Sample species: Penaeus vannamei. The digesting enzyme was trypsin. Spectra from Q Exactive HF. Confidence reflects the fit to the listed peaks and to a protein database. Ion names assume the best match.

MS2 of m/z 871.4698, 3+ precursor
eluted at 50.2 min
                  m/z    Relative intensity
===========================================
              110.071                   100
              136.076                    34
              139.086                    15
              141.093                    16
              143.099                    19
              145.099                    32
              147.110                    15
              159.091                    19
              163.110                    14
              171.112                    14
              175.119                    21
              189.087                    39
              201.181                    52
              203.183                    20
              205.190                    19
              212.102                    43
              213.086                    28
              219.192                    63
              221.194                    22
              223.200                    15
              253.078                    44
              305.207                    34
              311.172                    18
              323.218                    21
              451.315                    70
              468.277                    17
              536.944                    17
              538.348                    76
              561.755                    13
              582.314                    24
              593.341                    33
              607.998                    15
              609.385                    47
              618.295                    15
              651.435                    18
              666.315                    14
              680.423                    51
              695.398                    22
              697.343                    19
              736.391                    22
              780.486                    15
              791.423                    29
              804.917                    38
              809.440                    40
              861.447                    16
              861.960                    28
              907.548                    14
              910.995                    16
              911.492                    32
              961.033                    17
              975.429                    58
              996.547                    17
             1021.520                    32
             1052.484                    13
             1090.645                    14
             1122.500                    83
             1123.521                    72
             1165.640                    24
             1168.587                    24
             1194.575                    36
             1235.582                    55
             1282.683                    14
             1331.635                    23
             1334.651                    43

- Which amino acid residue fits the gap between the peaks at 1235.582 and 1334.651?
  Here the gap is 99.069, a match for valine (V) with its residue mass of 99.068.

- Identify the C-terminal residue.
  K, lysine.

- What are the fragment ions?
  451.315 (y1+ +K[iTRAQ8plex]) | 538.348 (y2+ +S) | 609.385 (y3+ +A) | 680.423 (y4+ +A) | 907.548 (y7+ +GGL) | 1165.640 (y11+) | 582.314 (b2+ +[iTRAQ8plex]-NY) | 697.343 (b3+ +D) | 975.429 (b5+ +YD) | 1122.500 (b6+ +F) | 1235.582 (b7+ +I) | 1334.651 (b8+ +V) | 136.076 (immonium Y)

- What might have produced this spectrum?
  1. [iTRAQ8plex]-NYDYDFIVIGGGSGGLAASK[iTRAQ8plex] [99%]

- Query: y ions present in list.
  y1, y2, y3, y4, y7 and y11.

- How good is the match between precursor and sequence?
  Computed m/z 871.4654, giving +5.1 ppm error.

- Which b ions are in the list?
  b2, b3, b5, b6, b7 and b8.